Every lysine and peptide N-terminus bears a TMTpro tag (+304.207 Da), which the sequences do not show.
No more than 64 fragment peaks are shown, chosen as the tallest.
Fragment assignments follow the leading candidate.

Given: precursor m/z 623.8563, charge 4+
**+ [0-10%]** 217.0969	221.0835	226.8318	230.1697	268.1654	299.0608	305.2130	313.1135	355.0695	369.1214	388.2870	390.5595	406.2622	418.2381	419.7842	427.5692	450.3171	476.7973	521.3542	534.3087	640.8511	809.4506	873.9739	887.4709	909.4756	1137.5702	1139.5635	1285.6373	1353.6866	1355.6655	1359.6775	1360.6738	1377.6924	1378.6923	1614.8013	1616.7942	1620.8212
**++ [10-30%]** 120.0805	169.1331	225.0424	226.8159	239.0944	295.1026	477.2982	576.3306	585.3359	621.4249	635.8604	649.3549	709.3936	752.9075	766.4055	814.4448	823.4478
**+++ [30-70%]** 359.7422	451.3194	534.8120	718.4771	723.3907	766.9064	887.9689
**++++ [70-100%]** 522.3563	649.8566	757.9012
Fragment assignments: 120.0805: imm(F), 268.1654: internal PVA, 305.2130: whole tag, 359.7422: y4++, 406.2622: b1, 419.7842: b2++, 451.3194: y1, 477.2982: b3++, 522.3563: y2, 534.8120: b4++, 576.3306: b5-H2O++, 585.3359: b5++, 621.4249: y3, 640.8511: b6-H2O++, 649.8566: b6++, 718.4771: y4, 723.3907: b7++, 757.9012: b8-H2O++, 766.9064: b8++, 814.4448: b9-H2O++, 823.4478: b9++, 887.9689: b10++
Possible identities:
  TKDDTEFSLEPVAK | confident
PTMs: only the fixed ones | Matched intensity: 74% | Source protein: Phosphoglycerate kinase (pgk, P62410) | Location: 70-83 | Organism: Bdellovibrio bacteriovorus | Neutral mass: 2491.396 Da | Stretches of unproven order: none

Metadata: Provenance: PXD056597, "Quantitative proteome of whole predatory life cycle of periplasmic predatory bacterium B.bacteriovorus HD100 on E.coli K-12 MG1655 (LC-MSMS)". Source species: Bdellovibrio bacteriovorus HD100. The sample: strain: HD100 and K-12 MG1655; material: cell pellet; genotype: wild type; medium: Ca/HEPES buffer. Digestion was done with trypsin. The mass spectrometer used for acquisition was Orbitrap Fusion Lumos.